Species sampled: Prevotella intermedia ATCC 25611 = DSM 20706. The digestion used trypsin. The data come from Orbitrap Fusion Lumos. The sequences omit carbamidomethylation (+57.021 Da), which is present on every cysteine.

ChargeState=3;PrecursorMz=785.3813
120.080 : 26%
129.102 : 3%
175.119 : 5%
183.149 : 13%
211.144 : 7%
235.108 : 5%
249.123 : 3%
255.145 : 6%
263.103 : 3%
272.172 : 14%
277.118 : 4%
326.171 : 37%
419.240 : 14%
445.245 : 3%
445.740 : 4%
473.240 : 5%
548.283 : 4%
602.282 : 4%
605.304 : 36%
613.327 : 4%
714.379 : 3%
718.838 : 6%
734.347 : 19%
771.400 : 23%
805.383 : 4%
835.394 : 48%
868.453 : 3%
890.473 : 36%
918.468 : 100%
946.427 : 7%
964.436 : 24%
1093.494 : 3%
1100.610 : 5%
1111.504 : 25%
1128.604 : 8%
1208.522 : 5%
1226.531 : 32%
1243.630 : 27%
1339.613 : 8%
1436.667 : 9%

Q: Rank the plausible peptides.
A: IVRDETGFPLDFETEGEFPR - 99%

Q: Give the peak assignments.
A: [(120.08, "immonium F"), (175.12, "y1"), (183.15, "int. PL-CO"), (211.14, "int. PL"), (235.11, "int. DF-CO"), (249.12, "int. FE-CO"), (255.15, "y2-NH3"), (263.10, "int. DF"), (272.17, "y2"), (277.12, "int. FE"), (326.17, "int. PLD"), (419.24, "y3"), (473.24, "int. FPLD"), (548.28, "y4"), (602.28, "int. PLDFE"), (605.30, "y5"), (613.33, "b5"), (714.38, "b6"), (718.84, "y12++"), (734.35, "y6"), (771.40, "b7"), (835.39, "y7"), (890.47, "a8"), (918.47, "b8"), (946.43, "y8-H2O"), (964.44, "y8"), (1093.49, "y9-H2O"), (1100.61, "a10"), (1111.50, "y9"), (1128.60, "b10"), (1208.52, "y10-H2O"), (1226.53, "y10"), (1243.63, "b11"), (1339.61, "y11"), (1436.67, "y12")]

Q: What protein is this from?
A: Formate acetyltransferase (pflB, A0A2G8I7X0), residues 538 to 557; number of other genes with the same peptide: 2.

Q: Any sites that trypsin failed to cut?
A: 1, on the C-terminal side of R3.

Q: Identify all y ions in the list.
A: y1, y2, y3, y4, y5, y6, y7, y8, y9, y10, y11 and y12.

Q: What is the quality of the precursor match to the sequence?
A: -0.2 ppm, based on a calculated m/z of 785.3815.